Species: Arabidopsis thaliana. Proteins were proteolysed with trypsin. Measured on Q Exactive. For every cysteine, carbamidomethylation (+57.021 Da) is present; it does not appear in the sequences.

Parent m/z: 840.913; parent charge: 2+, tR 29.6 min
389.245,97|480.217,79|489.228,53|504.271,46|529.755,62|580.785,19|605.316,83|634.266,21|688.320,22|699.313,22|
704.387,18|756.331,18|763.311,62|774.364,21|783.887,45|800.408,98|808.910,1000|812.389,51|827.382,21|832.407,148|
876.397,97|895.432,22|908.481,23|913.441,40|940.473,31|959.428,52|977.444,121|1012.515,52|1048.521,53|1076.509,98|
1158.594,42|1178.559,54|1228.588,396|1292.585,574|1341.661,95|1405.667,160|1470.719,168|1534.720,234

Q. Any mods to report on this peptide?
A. Yes, it carries oxidation on M5.

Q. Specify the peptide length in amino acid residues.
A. Residue count: 14.

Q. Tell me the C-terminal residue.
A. Lysine, symbol K.

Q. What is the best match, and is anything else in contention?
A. RNDTM[Oxidation]ELTVTDIEK
Probability correct: 0.99

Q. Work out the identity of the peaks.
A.
389.245,y3+
480.217,b8-H2O++
489.228,b8++
504.271,y4+
529.755,b9-H2O++
605.316,y5+
634.266,b5+
699.313,b6-CH4SO+
704.387,y6+
763.311,b6+
832.407,prec-NH3++
876.397,b7+
913.441,b8-CH4SO+
959.428,b8-H2O+
977.444,b8+
1012.515,b9-CH4SO+
1048.521,a9+
1076.509,b9+
1228.588,b11-CH4SO+
1292.585,b11+
1405.667,b12+
1470.719,b13-CH4SO+
1534.720,b13+

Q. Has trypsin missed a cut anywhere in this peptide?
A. Yes, 1: after R1.

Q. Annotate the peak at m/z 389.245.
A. m/z 389.245, ion y3+, the last 3 residues (IEK), charge 1+.

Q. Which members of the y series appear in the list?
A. y3, y4, y5 and y6.

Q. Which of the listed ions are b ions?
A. b5, b6, b7, b8, b9, b11, b12 and b13.